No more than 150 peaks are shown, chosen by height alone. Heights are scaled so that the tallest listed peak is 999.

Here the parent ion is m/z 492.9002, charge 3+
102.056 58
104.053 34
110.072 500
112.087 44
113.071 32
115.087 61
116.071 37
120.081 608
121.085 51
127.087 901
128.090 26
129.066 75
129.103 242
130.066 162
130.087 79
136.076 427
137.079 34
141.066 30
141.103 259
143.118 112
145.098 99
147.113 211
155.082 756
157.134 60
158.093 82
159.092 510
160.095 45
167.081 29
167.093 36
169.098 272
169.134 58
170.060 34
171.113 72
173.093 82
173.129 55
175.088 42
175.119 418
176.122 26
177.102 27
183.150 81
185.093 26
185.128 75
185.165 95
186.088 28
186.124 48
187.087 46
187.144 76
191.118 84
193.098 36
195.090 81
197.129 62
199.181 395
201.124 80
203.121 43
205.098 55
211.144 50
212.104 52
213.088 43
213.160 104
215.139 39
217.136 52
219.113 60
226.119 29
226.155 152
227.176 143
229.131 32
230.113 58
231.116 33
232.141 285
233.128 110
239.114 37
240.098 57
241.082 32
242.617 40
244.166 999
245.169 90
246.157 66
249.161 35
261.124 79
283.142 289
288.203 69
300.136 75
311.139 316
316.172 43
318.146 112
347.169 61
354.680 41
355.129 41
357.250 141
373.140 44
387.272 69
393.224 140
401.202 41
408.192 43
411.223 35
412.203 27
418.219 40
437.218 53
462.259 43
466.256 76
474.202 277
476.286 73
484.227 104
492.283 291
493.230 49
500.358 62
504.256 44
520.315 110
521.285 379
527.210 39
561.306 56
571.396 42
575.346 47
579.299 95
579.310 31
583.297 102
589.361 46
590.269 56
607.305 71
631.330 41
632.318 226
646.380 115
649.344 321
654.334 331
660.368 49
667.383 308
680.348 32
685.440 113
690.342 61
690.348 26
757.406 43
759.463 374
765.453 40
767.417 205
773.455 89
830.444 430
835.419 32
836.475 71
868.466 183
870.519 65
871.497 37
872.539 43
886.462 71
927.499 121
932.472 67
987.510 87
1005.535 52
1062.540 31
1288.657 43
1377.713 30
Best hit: ATQEDPWQQFAR
Confidence in the match: very strong, 99%
Modifications: none; Molecular formula: C65H93N19O21; Intensity explained: 25%; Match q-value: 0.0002; Organism: Streptomyces rimosus; Observed mass: 1475.679 Da; Residues whose order the peaks leave open: A1-T2, Q3-D5
Marked peaks:
- b2-18, 155.08
- immonium F, 120.08
- immonium W, 159.09
- y1, 175.12
- y4, 521.29
- y5, 649.34
- b3-18, 283.14
- y5-17, 632.32
- y3, 393.22
- a2, 145.10
- b2, 173.09
- y1-17, 158.09
- y7, 932.47
- y2, 246.16
- immonium E, 102.06
- immonium F M+1, 121.09
- immonium W M+1, 160.10
- immonium R-17, 112.09
- y4-17, 504.26
- y6^2, 418.22
- b5-18, 527.21
- y6, 835.42
- y2-17, 229.13
- y1 M+1, 176.12

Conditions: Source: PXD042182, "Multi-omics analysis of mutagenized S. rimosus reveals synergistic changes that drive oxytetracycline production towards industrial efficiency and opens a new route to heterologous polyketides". The biological material was derived from Streptomyces rimosus subsp. rimosus. enzyme=trypsin. Tandem mass spectra were obtained on Q Exactive HF. Peaks come from MaxQuant's processed lists, in which most multiply charged fragments are given as 1+.